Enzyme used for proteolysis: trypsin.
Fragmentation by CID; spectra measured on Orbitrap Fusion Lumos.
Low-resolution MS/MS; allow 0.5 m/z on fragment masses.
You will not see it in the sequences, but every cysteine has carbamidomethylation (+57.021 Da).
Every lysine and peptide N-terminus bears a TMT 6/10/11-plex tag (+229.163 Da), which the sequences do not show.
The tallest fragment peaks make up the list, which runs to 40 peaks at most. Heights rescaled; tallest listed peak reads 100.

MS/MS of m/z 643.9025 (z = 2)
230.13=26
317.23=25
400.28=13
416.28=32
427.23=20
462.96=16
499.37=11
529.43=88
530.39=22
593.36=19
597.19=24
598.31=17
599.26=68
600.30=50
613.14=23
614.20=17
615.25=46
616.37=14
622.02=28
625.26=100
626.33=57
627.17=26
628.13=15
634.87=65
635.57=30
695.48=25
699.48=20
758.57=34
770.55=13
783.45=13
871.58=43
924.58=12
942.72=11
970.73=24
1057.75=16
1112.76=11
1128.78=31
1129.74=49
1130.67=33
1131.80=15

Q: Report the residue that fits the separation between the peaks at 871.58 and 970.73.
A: The separation is 99.15, consistent with valine (V) at residue mass 99.07.

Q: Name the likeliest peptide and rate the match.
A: {"SVLLGATALGR": "99%"}

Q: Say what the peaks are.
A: 758.57 is y8, 871.58 is y9, 970.73 is y10, 317.23 is b1, 529.43 is b3, 699.48 is b5, 770.55 is b6, 942.72 is b8, 1112.76 is b10, 499.37 is y5-18, 924.58 is b8-18, 416.28 is y4 or b2, 634.87 is precursor-18(2+), 530.39 is b3 isotope

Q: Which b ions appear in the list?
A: b1, b3, b5, b6, b8 and b10.

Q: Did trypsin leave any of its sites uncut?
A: No.